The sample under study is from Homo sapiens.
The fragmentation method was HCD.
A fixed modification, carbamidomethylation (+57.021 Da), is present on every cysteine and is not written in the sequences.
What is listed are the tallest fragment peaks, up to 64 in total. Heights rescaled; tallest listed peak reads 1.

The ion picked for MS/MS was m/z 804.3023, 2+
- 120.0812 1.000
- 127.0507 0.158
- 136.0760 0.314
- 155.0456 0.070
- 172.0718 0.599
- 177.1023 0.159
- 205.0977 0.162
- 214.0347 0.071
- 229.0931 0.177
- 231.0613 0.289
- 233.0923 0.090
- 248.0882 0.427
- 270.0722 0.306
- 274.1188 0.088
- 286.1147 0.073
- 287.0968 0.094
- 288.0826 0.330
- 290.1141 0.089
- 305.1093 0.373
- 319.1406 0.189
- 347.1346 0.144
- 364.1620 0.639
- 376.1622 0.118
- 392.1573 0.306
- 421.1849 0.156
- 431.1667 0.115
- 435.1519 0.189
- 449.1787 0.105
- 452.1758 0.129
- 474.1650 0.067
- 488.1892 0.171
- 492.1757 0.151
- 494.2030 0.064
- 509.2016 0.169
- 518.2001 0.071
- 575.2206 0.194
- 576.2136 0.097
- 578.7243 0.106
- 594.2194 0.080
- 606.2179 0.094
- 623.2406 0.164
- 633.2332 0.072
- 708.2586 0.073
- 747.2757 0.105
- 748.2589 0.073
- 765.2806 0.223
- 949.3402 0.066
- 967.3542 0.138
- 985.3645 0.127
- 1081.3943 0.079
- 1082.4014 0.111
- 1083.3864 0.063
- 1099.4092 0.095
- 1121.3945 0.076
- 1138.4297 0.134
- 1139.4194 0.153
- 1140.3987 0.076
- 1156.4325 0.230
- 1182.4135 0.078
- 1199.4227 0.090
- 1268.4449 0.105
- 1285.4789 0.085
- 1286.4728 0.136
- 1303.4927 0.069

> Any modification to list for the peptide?
None.

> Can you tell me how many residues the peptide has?
The peptide is 18 residues long.

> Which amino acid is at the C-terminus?
Aspartate, written D.

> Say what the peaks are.
y2: 248.0882
y3: 305.1093
y4: 452.1758
y5: 509.2016
y6: 623.2406
b3: 172.0718
b4: 229.0931
b5: 392.1573
b6: 449.1787
b10: 765.2806
b12: 985.3645
b13: 1099.4092
b14: 1156.4325
b15: 1303.4927
y2-NH3: 231.0613
y3-H2O: 287.0968
y3-NH3: 288.0826
y4-NH3: 435.1519
y5-NH3: 492.1757
y6-NH3: 606.2179
y13-NH3: 1199.4227
b6-H2O: 431.1667
b7-H2O: 488.1892
b8-H2O: 575.2206
b10-H2O: 747.2757
b12-H2O: 967.3542
b13-H2O: 1081.3943
b14-H2O: 1138.4297
b15-H2O: 1285.4789
b15-NH3: 1286.4728
a5: 364.1620
a6: 421.1849
internal-GF-CO: 177.1023
internal-GF: 205.0977
internal-NGF: 319.1406
internal-NGFG: 376.1622
Imm-F: 120.0812
Imm-Y: 136.0760

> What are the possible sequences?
{"GGGGYGGSGDGYNGFGND": "99%"}

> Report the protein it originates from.
Heterogeneous nuclear ribonucleoprotein A1 (HNRNPA1, P09651), residues 233 to 250; the same sequence is also encoded elsewhere (other genes: 2).

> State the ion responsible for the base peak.
What appears at m/z 120.0812 is Imm-F, namely the immonium ion of phenylalanine.

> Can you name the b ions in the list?
b3, b4, b5, b6, b10, b12, b13, b14 and b15.

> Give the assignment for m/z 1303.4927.
m/z 1303.4927: b15, the first 15 residues (GGGGYGGSGDGYNGF), charge 1+.